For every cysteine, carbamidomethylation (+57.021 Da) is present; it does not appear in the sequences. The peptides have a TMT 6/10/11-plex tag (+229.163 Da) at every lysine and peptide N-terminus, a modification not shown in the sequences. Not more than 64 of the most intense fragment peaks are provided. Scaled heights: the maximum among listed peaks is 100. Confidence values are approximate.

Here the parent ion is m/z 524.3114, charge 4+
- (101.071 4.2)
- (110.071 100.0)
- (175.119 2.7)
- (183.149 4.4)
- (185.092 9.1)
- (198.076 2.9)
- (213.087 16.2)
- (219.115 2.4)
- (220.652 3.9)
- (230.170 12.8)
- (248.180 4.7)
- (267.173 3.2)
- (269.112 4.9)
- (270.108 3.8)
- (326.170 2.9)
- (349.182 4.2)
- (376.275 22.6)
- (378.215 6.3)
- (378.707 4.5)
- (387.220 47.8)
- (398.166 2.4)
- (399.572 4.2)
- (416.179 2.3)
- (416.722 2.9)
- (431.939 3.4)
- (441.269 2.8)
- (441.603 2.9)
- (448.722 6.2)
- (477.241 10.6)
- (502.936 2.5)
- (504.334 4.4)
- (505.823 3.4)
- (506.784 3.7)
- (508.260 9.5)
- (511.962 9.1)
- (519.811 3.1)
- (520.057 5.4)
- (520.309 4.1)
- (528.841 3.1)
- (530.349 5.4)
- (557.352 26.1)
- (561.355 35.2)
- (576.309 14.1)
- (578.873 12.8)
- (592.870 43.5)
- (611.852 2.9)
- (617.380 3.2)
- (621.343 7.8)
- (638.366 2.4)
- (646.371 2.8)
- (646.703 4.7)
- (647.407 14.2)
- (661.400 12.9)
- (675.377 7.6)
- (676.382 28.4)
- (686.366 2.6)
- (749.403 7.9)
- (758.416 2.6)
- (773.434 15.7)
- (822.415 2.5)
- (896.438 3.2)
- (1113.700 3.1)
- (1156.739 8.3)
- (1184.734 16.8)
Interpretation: FRPIITVGAHPDGQK (confidence 99%)
Backbone bonds with an ion: 9 of 14
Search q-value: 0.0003
Neutral mass: 2093.216 Da
Peak identities:
- imm H, 110.071
- y5++, 387.220
- b9++, 592.870
- y3, 561.355
- y4, 676.382
- b8++, 557.352
- y1, 376.275
- b9, 1184.734
- internal PD, 213.087
- y5, 773.434
- b10++, 661.400
- tag ion, 230.170
- internal PD-CO, 185.092
- b12+++, 511.962
- a9, 1156.739
- y5-H2O++, 378.215
- parent-NH3++++, 520.057
- y5-NH3++, 378.707
- y2, 504.334
- imm Q, 101.071
- parent-NH3++++ isotope, 520.309
- internal PDG, 270.108
- b2++, 267.173
- parent-H2O++++, 519.811
- b8, 1113.700
- b7++, 528.841
- b10+++ isotope, 441.603
- b10+++, 441.269
- internal PDGQ, 398.166

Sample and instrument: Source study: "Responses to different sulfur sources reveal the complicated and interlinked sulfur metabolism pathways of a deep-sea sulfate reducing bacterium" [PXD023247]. Organism: Oceanidesulfovibrio marinus. Sample details: run type: fraction series; strain: CS1; material: cells. Proteolysis: trypsin. Measured on Q Exactive Plus (HCD).